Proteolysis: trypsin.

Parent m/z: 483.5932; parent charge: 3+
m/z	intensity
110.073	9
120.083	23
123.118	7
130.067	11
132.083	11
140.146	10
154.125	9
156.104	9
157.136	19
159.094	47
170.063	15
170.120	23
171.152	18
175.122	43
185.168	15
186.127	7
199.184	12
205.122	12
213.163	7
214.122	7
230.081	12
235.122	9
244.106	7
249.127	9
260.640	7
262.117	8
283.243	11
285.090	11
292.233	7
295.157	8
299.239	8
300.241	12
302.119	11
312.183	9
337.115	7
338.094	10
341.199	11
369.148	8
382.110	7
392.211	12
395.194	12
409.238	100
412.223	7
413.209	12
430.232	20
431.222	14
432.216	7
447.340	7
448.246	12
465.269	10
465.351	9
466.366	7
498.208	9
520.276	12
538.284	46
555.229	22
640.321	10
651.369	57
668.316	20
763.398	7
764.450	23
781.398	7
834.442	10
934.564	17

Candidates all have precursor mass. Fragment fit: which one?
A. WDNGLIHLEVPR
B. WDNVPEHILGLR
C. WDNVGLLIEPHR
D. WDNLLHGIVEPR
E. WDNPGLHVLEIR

C, that is, WDNVGLLIEPHR.

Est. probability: 99%
Assigned peaks: y1 (175.122); y2 (312.183); y3 (409.238); y3++ (205.122); y4 (538.284); y5 (651.369); y6 (764.450); y8 (934.564); b2 (302.119); y2-NH3 (295.157); y3-NH3 (392.211); y4-H2O (520.276); y4-H2O++ (260.640); b4-NH3 (498.208); b5-NH3 (555.229); b6-NH3 (668.316); b7-NH3 (781.398); int. NV-CO (186.127); int. NV (214.122); int. DN (230.081); int. PH (235.122); imm. H (110.073); imm. W (159.094)